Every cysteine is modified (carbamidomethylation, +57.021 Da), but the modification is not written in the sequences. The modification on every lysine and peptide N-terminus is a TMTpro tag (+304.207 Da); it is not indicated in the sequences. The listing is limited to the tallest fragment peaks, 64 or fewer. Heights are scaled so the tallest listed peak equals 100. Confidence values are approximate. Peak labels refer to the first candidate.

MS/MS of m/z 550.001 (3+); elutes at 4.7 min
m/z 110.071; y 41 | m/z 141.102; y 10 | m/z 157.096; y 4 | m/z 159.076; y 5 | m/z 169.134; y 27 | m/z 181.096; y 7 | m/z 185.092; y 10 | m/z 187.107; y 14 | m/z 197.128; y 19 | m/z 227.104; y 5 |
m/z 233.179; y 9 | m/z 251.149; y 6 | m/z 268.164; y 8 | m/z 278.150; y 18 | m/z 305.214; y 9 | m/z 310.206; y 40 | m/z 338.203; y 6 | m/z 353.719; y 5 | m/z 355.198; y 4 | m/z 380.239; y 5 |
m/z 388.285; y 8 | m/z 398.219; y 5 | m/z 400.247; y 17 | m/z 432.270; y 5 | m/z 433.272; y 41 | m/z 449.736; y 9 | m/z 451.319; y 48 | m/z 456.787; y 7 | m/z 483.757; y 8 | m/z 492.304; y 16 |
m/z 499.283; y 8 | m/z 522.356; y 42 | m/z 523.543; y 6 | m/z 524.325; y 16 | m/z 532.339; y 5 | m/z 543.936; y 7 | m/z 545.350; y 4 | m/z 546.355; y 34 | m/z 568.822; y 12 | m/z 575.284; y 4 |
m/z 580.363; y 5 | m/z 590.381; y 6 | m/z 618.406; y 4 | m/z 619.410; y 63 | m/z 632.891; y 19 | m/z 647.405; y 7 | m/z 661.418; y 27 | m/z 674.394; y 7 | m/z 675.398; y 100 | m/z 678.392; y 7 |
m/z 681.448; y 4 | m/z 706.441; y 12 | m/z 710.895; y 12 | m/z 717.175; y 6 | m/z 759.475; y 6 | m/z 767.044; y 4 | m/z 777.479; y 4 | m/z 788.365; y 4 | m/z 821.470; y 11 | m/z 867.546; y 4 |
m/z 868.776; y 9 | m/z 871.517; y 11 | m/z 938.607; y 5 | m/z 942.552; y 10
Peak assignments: 451.319 y1, 522.356 y2, 619.410 y3, 310.206 y3(2+), 706.441 y4, 353.719 y4(2+), 777.479 y5, 433.272 b1, 546.355 b2, 675.398 b3, 871.517 b5, 942.552 b6, 759.475 y5-H2O, 380.239 y5-H2O(2+), 647.405 a3, 157.096 int. SP-CO, 159.076 int. AS, 169.134 int. PV-CO, 185.092 int. SP, 197.128 int. PV, 227.104 int. EP, 268.164 int. PVA, 355.198 int. PVAS, 305.214 tag ion
Peptide: QLEPVASPAK
Match confidence: near certain, 99%
PTMs: only the fixed ones
Molecular formula: C62[13C]14H128N14[15N]4O21
Theoretical neutral mass: 1646.9853 Da
Explained intensity: 57%
Backbone bonds with an ion: 8 of 9
Source protein: Plectin (PLEC, Q15149)
Taxon: Homo sapiens
Peptide ends: one end was not made by the enzyme

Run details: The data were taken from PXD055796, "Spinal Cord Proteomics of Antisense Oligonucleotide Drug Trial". The sample material stems from Homo sapiens. The sample: run type: fraction series; material: spinal cord tissue; extract: high-pH reversed-phase peptide fraction; fraction: 87. The proteins were cleaved with trypsin. Acquisition: HCD on Orbitrap Astral.